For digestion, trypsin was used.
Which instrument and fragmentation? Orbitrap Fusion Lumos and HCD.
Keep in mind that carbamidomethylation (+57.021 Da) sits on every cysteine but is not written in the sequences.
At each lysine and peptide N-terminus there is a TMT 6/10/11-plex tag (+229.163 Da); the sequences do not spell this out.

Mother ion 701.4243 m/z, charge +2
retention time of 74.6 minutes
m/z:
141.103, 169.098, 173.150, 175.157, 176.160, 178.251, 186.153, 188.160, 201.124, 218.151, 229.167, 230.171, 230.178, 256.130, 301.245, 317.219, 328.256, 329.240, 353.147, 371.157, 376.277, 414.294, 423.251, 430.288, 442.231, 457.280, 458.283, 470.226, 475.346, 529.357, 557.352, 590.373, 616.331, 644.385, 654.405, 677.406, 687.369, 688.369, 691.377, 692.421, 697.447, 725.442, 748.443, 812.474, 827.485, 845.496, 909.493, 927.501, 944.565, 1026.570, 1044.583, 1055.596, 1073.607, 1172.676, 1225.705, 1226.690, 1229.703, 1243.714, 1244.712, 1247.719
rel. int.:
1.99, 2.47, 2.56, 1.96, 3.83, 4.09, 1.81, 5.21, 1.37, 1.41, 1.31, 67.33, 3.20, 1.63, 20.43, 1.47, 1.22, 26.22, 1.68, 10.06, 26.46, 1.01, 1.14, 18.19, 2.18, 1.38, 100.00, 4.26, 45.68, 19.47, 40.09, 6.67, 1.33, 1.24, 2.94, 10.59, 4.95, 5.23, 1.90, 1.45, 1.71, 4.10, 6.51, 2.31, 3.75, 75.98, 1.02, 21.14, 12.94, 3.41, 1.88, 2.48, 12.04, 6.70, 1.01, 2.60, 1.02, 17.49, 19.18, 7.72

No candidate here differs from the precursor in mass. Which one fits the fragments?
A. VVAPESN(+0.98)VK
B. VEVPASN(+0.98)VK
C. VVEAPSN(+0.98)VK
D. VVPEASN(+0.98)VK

B.

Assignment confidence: 99%
Ion assignments:
m/z 458.28: b2
m/z 845.50: y6
m/z 230.17: tag ion
m/z 475.35: y2
m/z 557.35: b3
m/z 376.28: y1
m/z 329.24: b1
m/z 927.50: b7
m/z 301.25: a1
m/z 529.36: a3
m/z 430.29: a2
m/z 944.57: y7
m/z 1073.61: y8
m/z 677.41: y4
m/z 371.16: int(PASN(+0.98))
m/z 590.37: y3
m/z 748.44: y5
m/z 470.23: int(PASN(+0.98)V)
m/z 725.44: b5
m/z 827.49: y6-H2O
m/z 1026.57: b8
m/z 654.41: b4
m/z 1055.60: y8-H2O
m/z 169.10: int(PA)
m/z 812.47: b6
m/z 141.10: int(PA-CO)
m/z 697.45: a5
m/z 256.13: int(PAS)
m/z 692.42: parent-H2O++
m/z 423.25: y6++
m/z 909.49: b7-H2O